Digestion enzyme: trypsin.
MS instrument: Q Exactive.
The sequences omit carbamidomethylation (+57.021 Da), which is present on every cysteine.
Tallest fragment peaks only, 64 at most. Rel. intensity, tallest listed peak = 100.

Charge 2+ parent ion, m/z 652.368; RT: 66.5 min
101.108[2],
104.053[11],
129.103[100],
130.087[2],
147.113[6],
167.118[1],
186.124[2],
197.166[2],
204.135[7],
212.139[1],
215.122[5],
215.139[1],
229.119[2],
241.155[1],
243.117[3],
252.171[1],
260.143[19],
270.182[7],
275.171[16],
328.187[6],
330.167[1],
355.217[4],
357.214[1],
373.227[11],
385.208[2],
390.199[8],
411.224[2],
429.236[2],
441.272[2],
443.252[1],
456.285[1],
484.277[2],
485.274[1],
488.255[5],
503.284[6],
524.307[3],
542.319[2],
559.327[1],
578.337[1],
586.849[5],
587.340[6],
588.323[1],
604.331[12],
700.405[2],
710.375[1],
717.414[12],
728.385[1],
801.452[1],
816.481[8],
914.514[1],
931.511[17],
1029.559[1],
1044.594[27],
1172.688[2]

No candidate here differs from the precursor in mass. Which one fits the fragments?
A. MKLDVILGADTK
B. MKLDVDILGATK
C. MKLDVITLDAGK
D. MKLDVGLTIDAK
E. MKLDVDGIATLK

Candidate C, MKLDVITLDAGK. Count of matched b and y ions: 12 for A, 10 for B, 18 for C, 10 for D and 10 for E.

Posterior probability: 0.99
Peak annotations: 101.108 imm K, 104.053 imm M, 129.103 y1-H2O, 130.087 y1-NH3, 147.113 y1, 186.124 y2-H2O, 204.135 y2, 215.139 internal-IT, 229.119 internal-LD, 243.117 b2-NH3, 260.143 b2, 275.171 y3, 328.187 internal-LDV, 330.167 internal-TLD, 355.217 b3-H2O, 357.214 internal-KLD, 373.227 b3, 390.199 y4, 429.236 internal-DVIT, 441.272 internal-LDVI, 443.252 internal-ITLD, 456.285 internal-KLDV, 485.274 y5-H2O, 488.255 b4, 503.284 y5, 578.337 y11-NH3++, 586.849 y11++, 604.331 y6, 700.405 b6, 717.414 y7, 801.452 b7, 816.481 y8, 931.511 y9, 1029.559 b9, 1044.594 y10, 1172.688 y11